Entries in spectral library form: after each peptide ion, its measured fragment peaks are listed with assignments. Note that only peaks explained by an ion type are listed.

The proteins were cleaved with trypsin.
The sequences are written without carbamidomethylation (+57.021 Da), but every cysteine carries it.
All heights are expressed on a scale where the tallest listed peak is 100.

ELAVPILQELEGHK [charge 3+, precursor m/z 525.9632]
110.071|19 = imm. H
129.102|3 = y1-H2O
130.086|4 = y1-NH3
143.118|25 = AV-CO internal
147.113|6 = y1
167.092|2 = GH-CO internal
169.134|2 = VP-CO internal
171.113|3 = AV internal
183.149|100 = PI-CO internal
195.087|5 = GH internal
197.128|26 = VP internal
211.144|54 = PI internal
215.139|47 = a2
225.122|6 = b2-H2O
242.149|3 = LQ internal
243.134|11 = b2
268.165|7 = AVP internal
284.171|5 = y2
296.160|14 = b3-H2O
314.171|7 = b3
324.226|6 = PIL internal
341.193|14 = y3
470.236|12 = y4
583.319|5 = y5
712.359|19 = y6
822.417|5 = y7-H2O
823.401|18 = y7-NH3
840.423|19 = y7
953.502|62 = y8
1066.591|13 = y9
Est. probability: 99%

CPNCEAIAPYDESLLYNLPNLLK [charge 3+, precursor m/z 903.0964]
147.112|17 = y1
260.199|24 = y2
372.129|17 = b3
376.147|100 = PYD internal
438.272|37 = LPNL internal
447.187|20 = APYD internal
501.177|20 = PNCE internal
505.190|72 = PYDE internal
567.342|13 = y5-NH3
572.213|17 = PNCEA internal
592.222|22 = PYDES internal
661.213|27 = b5
697.452|27 = y6
732.245|50 = b6
811.498|69 = y7
828.299|20 = b7-NH3
845.317|61 = b7
899.349|17 = b8-NH3
916.379|90 = b8
974.566|64 = y8
1087.645|42 = y9
1176.485|18 = b10
1200.736|27 = y10
1490.546|34 = b13-NH3
Est. probability: 99%

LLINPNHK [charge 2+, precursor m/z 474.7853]
70.065|14 = imm. P
84.081|15 = imm. K-NH3
86.096|100 = imm. L/I
87.056|2 = imm. N
110.071|9 = imm. H
129.102|24 = y1-H2O
130.086|6 = y1-NH3
147.113|9 = y1
199.181|52 = a2
200.139|3 = IN-CO internal
212.103|2 = NP internal
227.175|29 = b2
228.134|7 = IN internal
266.161|4 = y2-H2O
284.171|10 = y2
305.159|2 = y5(2+)
341.218|2 = LIN internal
349.161|3 = PNH internal
381.188|2 = y3-NH3
398.216|3 = y3
418.244|2 = y7(2+)
463.206|2 = NPNH internal
477.259|3 = y4-H2O
478.240|5 = y4-NH3
495.267|26 = y4
592.282|5 = y5-NH3
609.309|14 = y5
705.374|3 = y6-NH3
722.394|17 = y6
835.478|3 = y7
Est. probability: 99%

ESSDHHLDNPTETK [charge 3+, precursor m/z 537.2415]
129.102|74 = y1-H2O
130.086|45 = y1-NH3
147.113|74 = y1
189.087|25 = a2
199.071|23 = b2-H2O
248.161|100 = y2
288.156|46 = y5(2+)
328.150|37 = PTE internal
338.127|25 = b6-H2O(2+)
345.176|29 = y6(2+)
452.183|74 = b8-H2O(2+)
478.254|32 = y4
509.203|62 = b9-H2O(2+)
531.237|64 = p-H2O(3+)
575.304|97 = y5
596.292|27 = y10(2+)
675.248|79 = b6-H2O
689.350|38 = y6
697.324|23 = y12(2+)
740.837|22 = y13(2+)
804.373|47 = y7
1017.403|54 = b9-H2O
Est. probability: 99%